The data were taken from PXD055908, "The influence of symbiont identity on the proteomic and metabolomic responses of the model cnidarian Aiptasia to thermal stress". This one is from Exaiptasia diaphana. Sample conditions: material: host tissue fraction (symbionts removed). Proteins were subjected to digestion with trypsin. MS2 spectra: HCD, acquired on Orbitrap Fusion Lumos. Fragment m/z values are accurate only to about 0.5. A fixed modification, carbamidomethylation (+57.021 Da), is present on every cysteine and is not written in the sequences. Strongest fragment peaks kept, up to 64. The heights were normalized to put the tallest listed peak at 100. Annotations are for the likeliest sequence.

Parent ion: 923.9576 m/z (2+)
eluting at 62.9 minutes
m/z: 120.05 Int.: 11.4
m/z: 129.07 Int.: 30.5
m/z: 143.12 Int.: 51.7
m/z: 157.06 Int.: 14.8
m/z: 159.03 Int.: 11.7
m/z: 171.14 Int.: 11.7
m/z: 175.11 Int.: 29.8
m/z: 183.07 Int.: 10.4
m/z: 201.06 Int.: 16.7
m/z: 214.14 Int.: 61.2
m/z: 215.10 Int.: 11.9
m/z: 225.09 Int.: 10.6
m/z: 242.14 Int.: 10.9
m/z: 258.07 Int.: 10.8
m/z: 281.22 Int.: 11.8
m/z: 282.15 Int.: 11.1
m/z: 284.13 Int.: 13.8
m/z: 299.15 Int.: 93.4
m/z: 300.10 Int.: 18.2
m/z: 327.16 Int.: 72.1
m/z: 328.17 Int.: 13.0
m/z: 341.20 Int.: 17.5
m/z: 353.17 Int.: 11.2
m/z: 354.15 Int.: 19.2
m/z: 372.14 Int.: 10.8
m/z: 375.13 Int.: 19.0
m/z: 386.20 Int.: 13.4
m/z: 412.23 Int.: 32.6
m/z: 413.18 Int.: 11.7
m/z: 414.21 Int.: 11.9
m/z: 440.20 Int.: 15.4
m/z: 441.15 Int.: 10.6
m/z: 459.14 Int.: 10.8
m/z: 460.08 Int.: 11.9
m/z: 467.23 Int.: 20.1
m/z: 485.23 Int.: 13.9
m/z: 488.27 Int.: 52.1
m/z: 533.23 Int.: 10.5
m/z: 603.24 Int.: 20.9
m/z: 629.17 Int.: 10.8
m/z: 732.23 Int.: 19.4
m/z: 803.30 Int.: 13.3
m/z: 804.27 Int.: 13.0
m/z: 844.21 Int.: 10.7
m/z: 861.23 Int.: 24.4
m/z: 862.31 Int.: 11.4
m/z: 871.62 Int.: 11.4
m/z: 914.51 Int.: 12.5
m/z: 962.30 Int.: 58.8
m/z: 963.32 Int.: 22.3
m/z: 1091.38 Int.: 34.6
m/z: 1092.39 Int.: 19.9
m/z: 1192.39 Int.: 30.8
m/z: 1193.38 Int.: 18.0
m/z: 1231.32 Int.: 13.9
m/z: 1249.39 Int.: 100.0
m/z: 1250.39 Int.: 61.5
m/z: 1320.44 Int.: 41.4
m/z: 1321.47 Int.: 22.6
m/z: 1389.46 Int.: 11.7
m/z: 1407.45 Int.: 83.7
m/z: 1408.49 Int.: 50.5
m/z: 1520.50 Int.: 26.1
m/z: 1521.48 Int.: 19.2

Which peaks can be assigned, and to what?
{"y1": 175.11, "y3": 375.13, "y4": 488.27, "y5": 603.24, "y6": 732.23, "y7": 861.23, "y8": 962.30, "y9": 1091.38, "y10": 1192.39, "y11": 1249.39, "y12": 1320.44, "y13": 1407.45, "y14": 1520.50, "b2": 157.06, "b3": 214.14, "b4": 327.16, "b5": 440.20, "y7-NH3": 844.21, "y13-H2O": 1389.46, "a2": 129.07, "a4": 299.15, "a5": 412.23, "y7 isotope": 862.31, "y8 isotope": 963.32, "y9 isotope": 1092.39, "y10 isotope": 1193.38, "y11 isotope": 1250.39, "y12 isotope": 1321.47, "y13 isotope": 1408.49, "y14 isotope": 1521.48}

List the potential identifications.
GVGIISAGTETEEDIAER (confident)

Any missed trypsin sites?
No site was missed.

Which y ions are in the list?
y1, y3, y4, y5, y6, y7, y8, y9, y10, y11, y12, y13 and y14.